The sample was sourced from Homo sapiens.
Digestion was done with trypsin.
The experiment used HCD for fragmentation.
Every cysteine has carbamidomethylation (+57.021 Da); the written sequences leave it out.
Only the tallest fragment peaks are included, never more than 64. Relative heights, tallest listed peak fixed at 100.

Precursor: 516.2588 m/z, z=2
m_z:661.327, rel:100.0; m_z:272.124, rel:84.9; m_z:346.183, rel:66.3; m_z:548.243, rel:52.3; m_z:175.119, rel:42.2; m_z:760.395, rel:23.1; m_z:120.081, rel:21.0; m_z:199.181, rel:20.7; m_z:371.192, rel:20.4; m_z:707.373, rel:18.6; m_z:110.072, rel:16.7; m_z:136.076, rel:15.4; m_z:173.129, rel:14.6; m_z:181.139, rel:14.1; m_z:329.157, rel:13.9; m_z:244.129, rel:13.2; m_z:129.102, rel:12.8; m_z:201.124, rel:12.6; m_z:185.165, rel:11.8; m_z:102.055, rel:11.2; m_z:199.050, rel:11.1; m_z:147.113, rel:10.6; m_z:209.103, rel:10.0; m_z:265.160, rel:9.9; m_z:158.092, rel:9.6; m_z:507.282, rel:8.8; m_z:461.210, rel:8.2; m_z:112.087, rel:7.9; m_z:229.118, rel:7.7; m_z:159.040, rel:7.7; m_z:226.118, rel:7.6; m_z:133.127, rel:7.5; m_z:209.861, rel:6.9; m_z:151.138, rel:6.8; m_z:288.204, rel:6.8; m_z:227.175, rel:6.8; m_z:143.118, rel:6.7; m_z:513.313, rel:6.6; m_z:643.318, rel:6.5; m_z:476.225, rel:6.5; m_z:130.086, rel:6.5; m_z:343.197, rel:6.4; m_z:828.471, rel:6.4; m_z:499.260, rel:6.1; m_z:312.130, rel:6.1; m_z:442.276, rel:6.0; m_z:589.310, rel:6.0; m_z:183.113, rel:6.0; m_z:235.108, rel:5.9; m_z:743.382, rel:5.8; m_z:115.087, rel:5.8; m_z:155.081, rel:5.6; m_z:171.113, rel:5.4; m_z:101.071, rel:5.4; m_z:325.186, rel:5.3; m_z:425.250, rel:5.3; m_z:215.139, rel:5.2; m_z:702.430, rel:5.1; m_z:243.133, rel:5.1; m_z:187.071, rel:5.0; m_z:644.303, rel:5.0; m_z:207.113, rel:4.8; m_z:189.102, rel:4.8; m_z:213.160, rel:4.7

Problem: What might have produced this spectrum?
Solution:
  (carb)-DLVLSDGNR (firm)

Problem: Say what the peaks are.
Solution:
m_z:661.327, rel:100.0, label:y6; m_z:272.124, rel:84.9, label:b2; m_z:346.183, rel:66.3, label:y3; m_z:548.243, rel:52.3, label:y5; m_z:175.119, rel:42.2, label:y1; m_z:760.395, rel:23.1, label:y7; m_z:120.081, rel:21.0, label:n/a; m_z:199.181, rel:20.7, label:n/a; m_z:371.192, rel:20.4, label:b3; m_z:707.373, rel:18.6, label:n/a; m_z:110.072, rel:16.7, label:n/a; m_z:136.076, rel:15.4, label:n/a; m_z:173.129, rel:14.6, label:int LS-CO; m_z:181.139, rel:14.1, label:n/a; m_z:329.157, rel:13.9, label:y3-NH3; m_z:244.129, rel:13.2, label:a2; m_z:129.102, rel:12.8, label:n/a; m_z:201.124, rel:12.6, label:int LS; m_z:185.165, rel:11.8, label:int LV-CO; m_z:102.055, rel:11.2, label:n/a; m_z:199.050, rel:11.1, label:n/a; m_z:147.113, rel:10.6, label:n/a; m_z:209.103, rel:10.0, label:n/a; m_z:265.160, rel:9.9, label:n/a; m_z:158.092, rel:9.6, label:y1-NH3; m_z:507.282, rel:8.8, label:n/a; m_z:461.210, rel:8.2, label:y4; m_z:112.087, rel:7.9, label:immonium R-NH3; m_z:229.118, rel:7.7, label:n/a; m_z:159.040, rel:7.7, label:b1; m_z:226.118, rel:7.6, label:n/a; m_z:133.127, rel:7.5, label:n/a; m_z:209.861, rel:6.9, label:n/a; m_z:151.138, rel:6.8, label:n/a; m_z:288.204, rel:6.8, label:n/a; m_z:227.175, rel:6.8, label:n/a; m_z:143.118, rel:6.7, label:n/a; m_z:513.313, rel:6.6, label:n/a; m_z:643.318, rel:6.5, label:y6-H2O; m_z:476.225, rel:6.5, label:n/a; m_z:130.086, rel:6.5, label:n/a; m_z:343.197, rel:6.4, label:a3; m_z:828.471, rel:6.4, label:n/a; m_z:499.260, rel:6.1, label:n/a; m_z:312.130, rel:6.1, label:n/a; m_z:442.276, rel:6.0, label:n/a; m_z:589.310, rel:6.0, label:n/a; m_z:183.113, rel:6.0, label:int LS-H2O; m_z:235.108, rel:5.9, label:n/a; m_z:743.382, rel:5.8, label:n/a; m_z:115.087, rel:5.8, label:n/a; m_z:155.081, rel:5.6, label:n/a; m_z:171.113, rel:5.4, label:n/a; m_z:101.071, rel:5.4, label:n/a; m_z:325.186, rel:5.3, label:n/a; m_z:425.250, rel:5.3, label:n/a; m_z:215.139, rel:5.2, label:n/a; m_z:702.430, rel:5.1, label:n/a; m_z:243.133, rel:5.1, label:n/a; m_z:187.071, rel:5.0, label:n/a; m_z:644.303, rel:5.0, label:y6-NH3; m_z:207.113, rel:4.8, label:n/a; m_z:189.102, rel:4.8, label:n/a; m_z:213.160, rel:4.7, label:int LV

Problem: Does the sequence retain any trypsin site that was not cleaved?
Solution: No site was missed.

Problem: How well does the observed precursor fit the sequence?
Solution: The expected m/z is 516.2594, making the error -1.2 ppm.

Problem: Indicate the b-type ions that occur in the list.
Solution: b1, b2 and b3.